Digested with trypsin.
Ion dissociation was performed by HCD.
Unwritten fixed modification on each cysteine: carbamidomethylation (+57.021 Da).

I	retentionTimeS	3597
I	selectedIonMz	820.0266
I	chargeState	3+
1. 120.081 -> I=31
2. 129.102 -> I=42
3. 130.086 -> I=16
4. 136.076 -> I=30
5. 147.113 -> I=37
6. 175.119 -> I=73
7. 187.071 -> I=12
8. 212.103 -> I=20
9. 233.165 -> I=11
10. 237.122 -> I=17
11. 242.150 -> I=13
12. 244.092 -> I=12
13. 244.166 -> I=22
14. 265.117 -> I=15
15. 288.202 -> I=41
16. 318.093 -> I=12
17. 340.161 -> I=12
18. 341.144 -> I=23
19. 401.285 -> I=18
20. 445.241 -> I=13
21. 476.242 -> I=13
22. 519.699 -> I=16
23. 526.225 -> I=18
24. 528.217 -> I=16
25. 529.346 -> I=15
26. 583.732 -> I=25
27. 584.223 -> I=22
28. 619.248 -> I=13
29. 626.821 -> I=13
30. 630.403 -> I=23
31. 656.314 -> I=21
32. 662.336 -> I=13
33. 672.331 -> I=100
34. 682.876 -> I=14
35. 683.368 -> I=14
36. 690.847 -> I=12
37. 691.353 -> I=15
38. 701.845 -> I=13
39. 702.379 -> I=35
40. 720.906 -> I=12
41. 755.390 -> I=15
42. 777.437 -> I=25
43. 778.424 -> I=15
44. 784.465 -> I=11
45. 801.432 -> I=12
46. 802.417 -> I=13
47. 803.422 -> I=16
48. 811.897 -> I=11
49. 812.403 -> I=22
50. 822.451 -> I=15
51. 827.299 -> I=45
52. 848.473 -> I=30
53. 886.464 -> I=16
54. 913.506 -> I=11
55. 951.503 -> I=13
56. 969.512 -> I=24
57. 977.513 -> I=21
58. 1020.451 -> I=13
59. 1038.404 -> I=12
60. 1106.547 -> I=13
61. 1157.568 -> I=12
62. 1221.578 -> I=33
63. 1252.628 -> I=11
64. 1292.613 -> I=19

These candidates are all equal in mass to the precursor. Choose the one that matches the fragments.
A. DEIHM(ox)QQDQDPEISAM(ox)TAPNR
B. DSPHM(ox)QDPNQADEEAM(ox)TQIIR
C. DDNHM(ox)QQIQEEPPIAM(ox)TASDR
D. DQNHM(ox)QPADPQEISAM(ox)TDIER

DSPHM(ox)QDPNQADEEAM(ox)TQIIR, labeled B. Matching b and y ions: 1 for A, 17 for B, 1 for C and 2 for D.

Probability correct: 99%
Ions assigned: 175.119 is y1, 288.202 is y2, 401.285 is y3, 529.346 is y4, 630.403 is y5, 777.437 is y6, 848.473 is y7, 977.513 is y8, 1106.547 is y9, 1221.578 is y10, 1292.613 is y11, 584.223 is b5, 827.299 is b7, 1038.404 is b9, 519.699 is b9^2, 583.732 is b10^2, 619.248 is b11^2, 784.465 is y7-CH4SO, 913.506 is y8-CH4SO, 701.845 is y12-H2O^2, 340.161 is internal PNQ, 341.144 is internal QDP, 526.225 is internal PNQAD